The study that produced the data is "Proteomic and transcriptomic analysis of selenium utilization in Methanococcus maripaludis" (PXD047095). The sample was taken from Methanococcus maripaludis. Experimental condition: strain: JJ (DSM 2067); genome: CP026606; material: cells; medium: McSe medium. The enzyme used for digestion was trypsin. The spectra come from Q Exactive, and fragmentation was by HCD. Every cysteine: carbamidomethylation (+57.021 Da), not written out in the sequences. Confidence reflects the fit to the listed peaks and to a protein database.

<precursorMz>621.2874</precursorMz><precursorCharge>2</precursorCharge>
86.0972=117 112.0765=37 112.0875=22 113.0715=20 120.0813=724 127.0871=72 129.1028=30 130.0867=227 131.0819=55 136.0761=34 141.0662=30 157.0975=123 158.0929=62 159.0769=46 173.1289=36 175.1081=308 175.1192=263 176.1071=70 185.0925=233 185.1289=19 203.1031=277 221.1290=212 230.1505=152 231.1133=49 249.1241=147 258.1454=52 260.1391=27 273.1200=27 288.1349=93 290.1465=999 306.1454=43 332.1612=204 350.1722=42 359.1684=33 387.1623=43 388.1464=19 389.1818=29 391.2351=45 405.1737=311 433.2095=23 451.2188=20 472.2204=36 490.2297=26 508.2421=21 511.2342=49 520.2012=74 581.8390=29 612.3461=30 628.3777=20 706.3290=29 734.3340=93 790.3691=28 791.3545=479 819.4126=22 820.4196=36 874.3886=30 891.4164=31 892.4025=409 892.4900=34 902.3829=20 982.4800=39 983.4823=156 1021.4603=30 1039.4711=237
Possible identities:
1. TTFTGITDN(deam)DR, 99%
Calculated mass: 1240.5572 Da; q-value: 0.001
Annotation:
290.1465,y2
120.0813,F immonium
791.3545,y7
892.4025,y8
405.1737,y3
175.1081,a2
203.1031,b2
175.1192,y1
1039.4711,y9
185.0925,b2-H2O
221.1290,internal TF-CO
332.1612,b3-H2O
249.1241,internal TF
86.0972,L/I immonium
288.1349,internal FTG-H2O
734.3340,y6
520.2012,y4
158.0929,y1-NH3
131.0819,internal TG-CO
511.2342,y9-H2O 2+
231.1133,internal TF-H2O
159.0769,internal TG
306.1454,internal FTG
387.1623,y3-H2O
350.1722,b3
141.0662,internal TG-H2O
874.3886,y8-H2O
1021.4603,y9-H2O
273.1200,y2-NH3
490.2297,b5-H2O
433.2095,b4-H2O
112.0875,R-NH3 immonium
508.2421,b5
451.2188,b4
388.1464,y3-NH3